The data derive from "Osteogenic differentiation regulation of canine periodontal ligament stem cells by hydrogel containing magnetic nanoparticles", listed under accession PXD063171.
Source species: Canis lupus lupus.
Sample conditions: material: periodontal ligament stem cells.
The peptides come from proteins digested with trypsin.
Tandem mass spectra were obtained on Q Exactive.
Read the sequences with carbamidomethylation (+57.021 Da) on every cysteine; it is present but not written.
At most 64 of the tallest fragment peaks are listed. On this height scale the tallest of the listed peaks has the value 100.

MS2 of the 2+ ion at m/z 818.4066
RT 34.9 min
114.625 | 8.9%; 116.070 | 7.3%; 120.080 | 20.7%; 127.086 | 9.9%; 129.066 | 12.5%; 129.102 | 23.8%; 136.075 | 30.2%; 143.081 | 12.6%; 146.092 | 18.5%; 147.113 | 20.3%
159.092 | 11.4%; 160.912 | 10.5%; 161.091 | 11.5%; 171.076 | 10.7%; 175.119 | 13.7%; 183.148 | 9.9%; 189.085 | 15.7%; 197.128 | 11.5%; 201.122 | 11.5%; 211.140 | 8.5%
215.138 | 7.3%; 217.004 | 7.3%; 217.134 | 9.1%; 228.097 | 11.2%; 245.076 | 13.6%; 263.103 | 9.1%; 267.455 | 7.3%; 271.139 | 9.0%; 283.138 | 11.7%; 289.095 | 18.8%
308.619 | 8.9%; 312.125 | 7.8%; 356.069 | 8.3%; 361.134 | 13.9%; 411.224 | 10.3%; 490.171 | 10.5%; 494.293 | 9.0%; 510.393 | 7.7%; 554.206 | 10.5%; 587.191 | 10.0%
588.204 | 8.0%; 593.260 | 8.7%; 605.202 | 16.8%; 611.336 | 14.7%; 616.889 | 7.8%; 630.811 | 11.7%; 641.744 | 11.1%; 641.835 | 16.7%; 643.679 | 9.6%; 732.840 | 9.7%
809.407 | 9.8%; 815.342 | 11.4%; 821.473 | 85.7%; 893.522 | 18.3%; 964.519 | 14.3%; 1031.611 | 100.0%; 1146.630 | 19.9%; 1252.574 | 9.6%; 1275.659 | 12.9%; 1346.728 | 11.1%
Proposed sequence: STGDEDPLPLSLTYK 0.99
Modified residues: none
Formula: C72H114N16O27
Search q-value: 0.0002
Observed mass: 1634.799 Da
Order taken from the database: S1-T2, G3-D4, P7-L8, P9-L10, S11-L12, T13-Y14
Explained peaks:
1031.611  y9
821.473  y7
136.075  imm Y
129.102  y1-H2O
147.113  y1
1146.630  y10
605.202  b6
189.085  b2
611.336  y5
361.134  b4
245.076  DE internal
1275.659  y11
161.091  a2
197.128  LT-H2O internal
201.122  LS internal
815.342  b8
228.097  b3-H2O
171.076  b2-H2O
490.171  b5
411.224  y3
587.191  b6-H2O
809.407  p-H2O^2
215.138  LT internal